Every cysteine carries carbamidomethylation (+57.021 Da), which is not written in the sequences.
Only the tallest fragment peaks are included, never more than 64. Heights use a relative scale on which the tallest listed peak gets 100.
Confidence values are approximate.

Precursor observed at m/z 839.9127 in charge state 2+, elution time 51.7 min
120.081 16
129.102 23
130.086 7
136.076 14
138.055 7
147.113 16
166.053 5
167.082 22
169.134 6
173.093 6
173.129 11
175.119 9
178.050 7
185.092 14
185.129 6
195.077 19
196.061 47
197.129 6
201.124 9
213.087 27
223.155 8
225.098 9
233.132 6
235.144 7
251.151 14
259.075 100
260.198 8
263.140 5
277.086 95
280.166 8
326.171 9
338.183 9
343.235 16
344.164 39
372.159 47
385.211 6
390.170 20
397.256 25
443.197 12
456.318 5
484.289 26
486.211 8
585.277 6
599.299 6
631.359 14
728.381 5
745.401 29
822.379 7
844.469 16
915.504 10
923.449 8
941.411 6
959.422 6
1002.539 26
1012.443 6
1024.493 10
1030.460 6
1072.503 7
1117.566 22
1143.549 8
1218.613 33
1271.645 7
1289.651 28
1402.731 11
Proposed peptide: EM(+15.99)IATDSAVNFSHIK (prob. 99%)
Modified residues: oxidation on M2
Formula: C72H115N19O25S
Theoretical neutral mass: 1677.8032 Da
Explained intensity: 67%
Cleavages seen: 13 of 14
Source protein: Oligopeptide/dipeptide ABC transporter, peptide-binding protein (TDE_1273, Q73N82)
Measured neutral mass: 1677.811 Da
Residues the ladder does not order: E1-M2
Fragment assignments: imm F 120.081 | y1-H2O+ 129.102 | y1-NH3+ 130.086 | y1+ 147.113 | int(AT) 173.093 | int(IA) 185.129 | b2-CH4SO+ 213.087 | int(HI-CO) 223.155 | int(SH) 225.098 | int(HI) 251.151 | b2-H2O+ 259.075 | y2+ 260.198 | b2+ 277.086 | b3-CH4SO+ 326.171 | int(SHI) 338.183 | b3-H2O+ 372.159 | b3+ 390.170 | y3+ 397.256 | b4-H2O+ 443.197 | y4+ 484.289 | int(NFSH) 486.211 | y5+ 631.359 | y6+ 745.401 | y7+ 844.469 | y8+ 915.504 | y9+ 1002.539 | b10-H2O+ 1030.460 | y10+ 1117.566 | y11+ 1218.613 | y12-H2O+ 1271.645 | y12+ 1289.651 | y13+ 1402.731

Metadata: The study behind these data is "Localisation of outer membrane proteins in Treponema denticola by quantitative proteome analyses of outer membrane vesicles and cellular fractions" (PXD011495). The sample under study is from Treponema denticola ATCC 35405. Label-free proteomics of Treponema denticola outer membrane vesicles and cellular fractions to localise outer membrane proteins and lipoproteins. Whole cell samples are compared with other fractions across replicates. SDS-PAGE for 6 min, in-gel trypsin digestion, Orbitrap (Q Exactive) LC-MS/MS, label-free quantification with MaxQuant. Recorded for this sample: strain: ATCC 35405. Protease used: trypsin. The mass spectrometer used was Q Exactive, with HCD as the fragmentation method.